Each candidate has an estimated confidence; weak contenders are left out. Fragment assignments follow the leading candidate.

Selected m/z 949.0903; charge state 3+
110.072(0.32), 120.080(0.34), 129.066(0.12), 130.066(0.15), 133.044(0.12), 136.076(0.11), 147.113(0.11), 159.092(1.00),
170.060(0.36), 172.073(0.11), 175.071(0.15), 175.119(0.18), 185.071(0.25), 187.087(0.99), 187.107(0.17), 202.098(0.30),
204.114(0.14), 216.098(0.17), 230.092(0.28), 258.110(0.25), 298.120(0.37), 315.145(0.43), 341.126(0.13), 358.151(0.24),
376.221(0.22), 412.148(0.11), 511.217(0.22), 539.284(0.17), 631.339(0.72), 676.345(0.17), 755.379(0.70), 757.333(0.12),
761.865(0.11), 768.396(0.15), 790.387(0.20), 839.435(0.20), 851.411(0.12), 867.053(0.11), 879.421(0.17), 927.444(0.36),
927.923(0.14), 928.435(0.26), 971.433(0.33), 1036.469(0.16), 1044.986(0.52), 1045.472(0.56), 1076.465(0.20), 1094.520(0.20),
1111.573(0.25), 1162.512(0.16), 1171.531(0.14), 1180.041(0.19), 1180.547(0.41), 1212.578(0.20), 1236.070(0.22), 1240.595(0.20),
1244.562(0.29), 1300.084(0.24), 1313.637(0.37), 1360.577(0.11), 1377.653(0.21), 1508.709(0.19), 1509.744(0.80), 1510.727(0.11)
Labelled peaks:
147.113	y1
376.221	y3
539.284	y4
676.345	y5
790.387	y6
927.444	y7
1111.573	y9
1240.595	y10
1377.653	y11
1508.709	y12
927.923	y15++
971.433	y16++
1044.986	y17++
1094.520	y18++
1180.041	y20++
1244.562	y21++
230.092	b1
358.151	b2
757.333	b6
1036.469	y17-NH3++
1171.531	y20-NH3++
1300.084	y22-NH3++
341.126	b2-NH3
1076.465	b18-H2O++
202.098	a1
172.073	int GN
187.107	int SV
258.110	int QE
110.072	immonium H
120.080	immonium F
133.044	immonium C(cam)
136.076	immonium Y
159.092	immonium W
1180.547	y20++ isotope
Candidate: [Carbamyl]-WQEGNVFSC[Carbamidomethyl]SVMHEALHNHYTQK [weak, 40%]

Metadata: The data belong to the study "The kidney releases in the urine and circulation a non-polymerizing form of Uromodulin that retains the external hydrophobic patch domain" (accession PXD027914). The sample derives from Homo sapiens. Recorded for this sample: material: urine; method: Orbitrap Exploris 480, FAIMS 3 compensation voltages, 180 min gradient. The digesting enzyme was trypsin. Dissociation method: HCD.